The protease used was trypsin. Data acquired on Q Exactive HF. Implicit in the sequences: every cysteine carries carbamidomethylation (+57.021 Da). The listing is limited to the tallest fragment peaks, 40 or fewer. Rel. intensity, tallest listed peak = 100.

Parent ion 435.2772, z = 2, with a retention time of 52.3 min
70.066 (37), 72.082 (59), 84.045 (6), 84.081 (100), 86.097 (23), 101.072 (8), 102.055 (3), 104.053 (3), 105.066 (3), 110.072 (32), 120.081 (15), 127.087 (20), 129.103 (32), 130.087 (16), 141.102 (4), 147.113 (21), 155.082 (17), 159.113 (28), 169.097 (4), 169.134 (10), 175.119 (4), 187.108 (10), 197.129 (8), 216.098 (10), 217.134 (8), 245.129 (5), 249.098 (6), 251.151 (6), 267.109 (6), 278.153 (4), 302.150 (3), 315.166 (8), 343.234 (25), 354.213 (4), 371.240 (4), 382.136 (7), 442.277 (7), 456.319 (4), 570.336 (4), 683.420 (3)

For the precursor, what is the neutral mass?
A neutral mass of 868.540 Da follows from (m/z − 1.00728) × 2.

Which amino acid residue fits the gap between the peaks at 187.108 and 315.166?
gap=128.058; residue=glutamine (Q); residue mass=128.059

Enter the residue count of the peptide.
8 residues in total.

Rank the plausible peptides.
VSQVIPVK
Estimated confidence: 0.98

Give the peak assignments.
* 147.113 = y1+
* 343.234 = y3+
* 456.319 = y4+
* 187.108 = b2+
* 315.166 = b3+
* 129.103 = y1-H2O+
* 130.087 = y1-NH3+
* 169.097 = b2-H2O+
* 159.113 = a2+
* 169.134 = PV-CO internal
* 197.129 = PV internal
* 216.098 = SQ internal
* 70.066 = P immonium
* 72.082 = V immonium
* 84.045 = Q-NH3 immonium
* 84.081 = K-NH3 immonium
* 86.097 = L/I immonium
* 101.072 = Q immonium

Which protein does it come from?
HlyD family efflux transporter periplasmic adaptor subunit (ACR79_08095, A0A0D3QA12), residues 184 to 191 (other genes whose proteins hold it: 6).

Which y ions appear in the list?
y1, y3 and y4.